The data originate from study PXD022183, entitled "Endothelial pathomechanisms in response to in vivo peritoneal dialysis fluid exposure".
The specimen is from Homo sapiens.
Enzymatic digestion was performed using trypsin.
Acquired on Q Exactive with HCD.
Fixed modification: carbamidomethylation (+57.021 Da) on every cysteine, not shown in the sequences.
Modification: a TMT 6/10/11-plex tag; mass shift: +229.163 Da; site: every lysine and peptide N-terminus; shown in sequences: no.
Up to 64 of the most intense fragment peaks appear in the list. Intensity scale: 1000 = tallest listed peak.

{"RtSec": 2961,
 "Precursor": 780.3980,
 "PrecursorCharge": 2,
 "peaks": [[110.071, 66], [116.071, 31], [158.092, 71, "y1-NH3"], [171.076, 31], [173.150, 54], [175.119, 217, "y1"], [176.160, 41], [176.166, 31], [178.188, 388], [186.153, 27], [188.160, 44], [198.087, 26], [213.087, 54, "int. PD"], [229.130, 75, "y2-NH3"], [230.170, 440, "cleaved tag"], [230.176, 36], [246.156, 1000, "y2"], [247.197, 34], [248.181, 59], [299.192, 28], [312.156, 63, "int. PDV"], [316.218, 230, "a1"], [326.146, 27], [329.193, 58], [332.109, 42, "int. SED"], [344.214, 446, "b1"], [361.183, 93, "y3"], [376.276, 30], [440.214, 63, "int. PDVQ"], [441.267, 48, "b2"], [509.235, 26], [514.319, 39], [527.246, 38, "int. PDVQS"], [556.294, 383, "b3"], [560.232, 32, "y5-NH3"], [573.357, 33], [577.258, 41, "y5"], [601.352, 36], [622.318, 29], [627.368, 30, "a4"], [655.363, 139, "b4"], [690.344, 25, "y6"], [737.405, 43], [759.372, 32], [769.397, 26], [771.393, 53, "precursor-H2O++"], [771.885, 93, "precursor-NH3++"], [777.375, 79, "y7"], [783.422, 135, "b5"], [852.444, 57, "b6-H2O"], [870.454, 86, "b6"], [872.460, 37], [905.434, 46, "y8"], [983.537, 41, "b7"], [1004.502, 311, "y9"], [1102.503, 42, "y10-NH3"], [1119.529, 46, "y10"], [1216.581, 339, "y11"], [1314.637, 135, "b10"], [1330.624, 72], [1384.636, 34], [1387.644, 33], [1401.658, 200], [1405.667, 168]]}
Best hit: NPDVQSISEDAR
Posterior probability: 99%
Alternative assignments: none found
Modifications: only the fixed ones
Elemental formula: C61[13C]4H107N18[15N]O25
Monoisotopic mass: 1558.7790 Da
Precursor mass error: +1.6 ppm
Explained intensity: 73%
Cleavages seen: 10 of 11
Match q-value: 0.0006